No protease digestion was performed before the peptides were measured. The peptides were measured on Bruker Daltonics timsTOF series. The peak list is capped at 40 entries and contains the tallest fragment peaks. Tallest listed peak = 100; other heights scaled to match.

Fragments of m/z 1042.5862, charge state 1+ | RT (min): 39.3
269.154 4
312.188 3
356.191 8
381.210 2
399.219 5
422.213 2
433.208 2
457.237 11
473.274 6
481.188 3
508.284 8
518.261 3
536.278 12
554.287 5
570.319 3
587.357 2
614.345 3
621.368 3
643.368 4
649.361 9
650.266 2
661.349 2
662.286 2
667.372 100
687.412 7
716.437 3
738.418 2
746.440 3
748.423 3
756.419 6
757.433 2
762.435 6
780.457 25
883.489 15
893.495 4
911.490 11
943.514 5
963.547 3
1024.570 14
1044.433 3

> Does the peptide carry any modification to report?
No, nothing to report.

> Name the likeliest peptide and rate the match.
VYLPLTSHI (prob. 0.99)

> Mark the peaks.
269.15	y2
312.19	PLT internal
356.19	y3
399.22	PLTS internal
457.24	y4
473.27	b4
536.28	PLTSH internal
570.32	y5
649.36	y6-H2O
667.37	y6
687.41	b6
756.42	b7-H2O
757.43	b7-H2O iso1
762.44	y7-H2O
780.46	y7
883.49	a8
893.50	b8-H2O
911.49	b8
943.51	y8
1024.57	p-H2O

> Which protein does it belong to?
Sorting nexin-8 (SNX8, Q9Y5X2), residues 406 to 414.

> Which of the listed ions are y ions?
y2, y3, y4, y5, y6, y7 and y8.

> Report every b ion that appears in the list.
b4, b6 and b8.

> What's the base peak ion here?
The signal at m/z 667.372 corresponds to y6, namely the last 6 residues (PLTSHI), charge 1+.